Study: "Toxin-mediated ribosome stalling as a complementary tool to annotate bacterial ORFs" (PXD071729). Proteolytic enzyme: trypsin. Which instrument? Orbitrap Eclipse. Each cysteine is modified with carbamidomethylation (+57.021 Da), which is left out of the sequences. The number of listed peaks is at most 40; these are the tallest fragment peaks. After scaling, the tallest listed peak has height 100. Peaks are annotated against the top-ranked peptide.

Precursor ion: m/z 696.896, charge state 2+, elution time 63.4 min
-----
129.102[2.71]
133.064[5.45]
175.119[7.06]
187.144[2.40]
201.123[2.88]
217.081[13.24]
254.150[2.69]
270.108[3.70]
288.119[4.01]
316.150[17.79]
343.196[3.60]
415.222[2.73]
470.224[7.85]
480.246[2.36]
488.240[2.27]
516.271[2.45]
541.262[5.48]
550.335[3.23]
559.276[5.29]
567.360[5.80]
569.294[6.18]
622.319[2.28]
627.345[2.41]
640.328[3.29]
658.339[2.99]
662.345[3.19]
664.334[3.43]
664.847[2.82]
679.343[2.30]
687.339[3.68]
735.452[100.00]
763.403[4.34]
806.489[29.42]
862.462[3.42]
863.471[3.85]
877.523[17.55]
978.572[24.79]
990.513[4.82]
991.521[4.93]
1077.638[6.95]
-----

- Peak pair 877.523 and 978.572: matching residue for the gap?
  A gap of 101.049 fits threonine (T), residue mass 101.048.

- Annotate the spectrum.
  y1	175.119
internal-VT	201.123
b2	217.081
b3	316.150
internal-VTAA	343.196
b4	415.222
b5	516.271
y5-17	550.335
y5	567.360
b6-18	569.294
b7-18	640.328
b7	658.339
y7	735.452
y8	806.489
y9	877.523
y10	978.572
y11	1077.638

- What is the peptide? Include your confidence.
  SEVVTAAPAPPVVR (99%)